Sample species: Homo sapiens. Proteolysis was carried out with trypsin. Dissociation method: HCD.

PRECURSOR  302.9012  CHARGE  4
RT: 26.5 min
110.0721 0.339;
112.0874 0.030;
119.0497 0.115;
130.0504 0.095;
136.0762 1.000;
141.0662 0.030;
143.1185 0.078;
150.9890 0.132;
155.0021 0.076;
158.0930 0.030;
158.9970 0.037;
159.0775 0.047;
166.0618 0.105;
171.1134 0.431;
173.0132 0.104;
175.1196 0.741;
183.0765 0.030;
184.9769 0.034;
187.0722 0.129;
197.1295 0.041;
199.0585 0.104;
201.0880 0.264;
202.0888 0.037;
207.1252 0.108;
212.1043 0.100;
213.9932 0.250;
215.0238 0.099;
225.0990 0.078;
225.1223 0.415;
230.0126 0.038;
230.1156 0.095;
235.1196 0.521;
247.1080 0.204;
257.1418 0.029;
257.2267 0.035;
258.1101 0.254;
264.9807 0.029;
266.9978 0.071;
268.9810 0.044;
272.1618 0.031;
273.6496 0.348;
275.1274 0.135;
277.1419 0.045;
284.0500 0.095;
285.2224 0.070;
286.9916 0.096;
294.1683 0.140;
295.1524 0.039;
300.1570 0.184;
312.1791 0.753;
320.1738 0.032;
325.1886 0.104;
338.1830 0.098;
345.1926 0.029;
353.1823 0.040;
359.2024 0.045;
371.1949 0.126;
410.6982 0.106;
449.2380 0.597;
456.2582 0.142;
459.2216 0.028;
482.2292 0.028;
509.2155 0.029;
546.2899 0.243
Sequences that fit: {"LGEAEYPHHR": 0.99}
Calculated mass: 1207.5734 Da | Bonds covered: 7 of 9 | Stretches of unproven order: L1-G2, E5-Y6
Fragment matches: imm. H = 110.07 | imm. R-NH3 = 112.09 | imm. Y = 136.08 | a2 = 143.12 | y1-NH3 = 158.09 | internal-GE-CO = 159.08 | b2 = 171.11 | y1 = 175.12 | internal-EA-H2O = 183.08 | internal-GE = 187.07 | internal-EA = 201.09 | internal-EA isotope = 202.09 | internal-PH-CO = 207.13 | y3++ = 225.12 | internal-PH = 235.12 | internal-GEA = 258.11 | a3 = 272.16 | y4++ = 273.65 | internal-HH = 275.13 | y2-H2O = 294.17 | y2-NH3 = 295.15 | b3 = 300.16 | y2 = 312.18 | b4-H2O = 353.18 | b4 = 371.19 | y6-H2O++ = 410.70 | y3 = 449.24 | b5-H2O = 482.23 | y4 = 546.29